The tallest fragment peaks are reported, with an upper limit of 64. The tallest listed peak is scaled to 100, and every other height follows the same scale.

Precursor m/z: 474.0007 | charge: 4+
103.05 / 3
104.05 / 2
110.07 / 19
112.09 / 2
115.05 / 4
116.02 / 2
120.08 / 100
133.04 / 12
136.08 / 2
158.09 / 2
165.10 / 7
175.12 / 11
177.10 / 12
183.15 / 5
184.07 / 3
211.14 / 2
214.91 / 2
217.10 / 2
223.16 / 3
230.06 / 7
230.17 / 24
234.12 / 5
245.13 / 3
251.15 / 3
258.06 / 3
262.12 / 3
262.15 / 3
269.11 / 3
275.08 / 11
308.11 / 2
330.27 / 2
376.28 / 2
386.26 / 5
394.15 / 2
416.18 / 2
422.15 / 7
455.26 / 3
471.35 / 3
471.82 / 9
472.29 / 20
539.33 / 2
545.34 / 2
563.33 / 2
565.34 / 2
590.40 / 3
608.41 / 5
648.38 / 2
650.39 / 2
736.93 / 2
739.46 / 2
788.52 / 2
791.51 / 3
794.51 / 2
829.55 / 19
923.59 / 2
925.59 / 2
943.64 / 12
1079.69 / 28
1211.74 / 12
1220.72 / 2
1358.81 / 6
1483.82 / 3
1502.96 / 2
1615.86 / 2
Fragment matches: 175.12 [y(1) +R]; 262.15 [y(2) +S]; 472.29 [y(4) +PI]; 829.55 [y(5) +K[+229.1629]]; 471.82 [y(6)++ +L]; 1079.69 [y(7) +H]; 115.05 [b(2) +GG]; 262.12 [b(3) +F]; 422.15 [b(4) +C[+57.0215]]; 158.09 [y(1)-NH3]; 245.13 [y(2)-NH3]; 455.26 [y(4)-NH3]; 234.12 [a(3)]; 394.15 [a(4)]; 183.15 [int PI-CO]; 211.14 [int PI]; 223.16 [int HL-CO]; 251.15 [int HL]; 269.11 [int MH]; 275.08 [int C[+57.0215]N]; 308.11 [int FC[+57.0215]]; 416.18 [int FMH]; 471.35 [int LK[+229.1629]]; 608.41 [int HLK[+229.1629]]; 739.46 [int MHLK[+229.1629]]; 104.05 [immonium M]; 110.07 [immonium H]; 112.09 [immonium R-NH3]; 120.08 [immonium F]; 133.04 [immonium C(cam)]; 230.17 [cleaved tag]
Match: GGFC[+57.0215]NFMHLK[+229.1629]PISR (prob. 99%)
Modified residues: carbamidomethylation on C4 and a TMT 6/10/11-plex tag on K10
Formula: C82[13C]4H134N23[15N]O20S2
Theoretical neutral mass: 1891.9752 Da
Precursor mass error: -0.8 ppm
Cleavages seen: 9 of 13
Protein match: Splicing factor U2AF 35 kDa subunit (U2AF1, Q01081)
Protein's organism: Homo sapiens

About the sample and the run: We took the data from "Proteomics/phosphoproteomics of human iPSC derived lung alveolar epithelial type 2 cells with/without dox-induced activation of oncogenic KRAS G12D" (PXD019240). Source species: Homo sapiens. Human iPSC-derived alveolar epithelial type 2 cells (iAEC2s) engineered with a doxycycline-inducible oncogenic KRAS G12D cassette were used to model the earliest events of lung adenocarcinoma initiation. Dox-exposed and vehicle-exposed cells were compared by TMT-labelled deep proteomics and phosphoproteomics; all eight samples were pooled in one TMT set, so every run holds both conditions. Sample conditions: strain: iPSC line with NKX2-1 GFP and SFTPC tdTomato reporters; material: iPSC-derived alveolar epithelial type 2 cells; genotype: doxycycline-inducible KRAS G12D in AAVS1; extract: whole proteome; tmt mix: doxycycline vs vehicle. Proteins were subjected to digestion with trypsin. The measurements were made on Q Exactive HF-X. Multiply charged fragments may be listed at their singly charged m/z, since the data were charge-deconvoluted.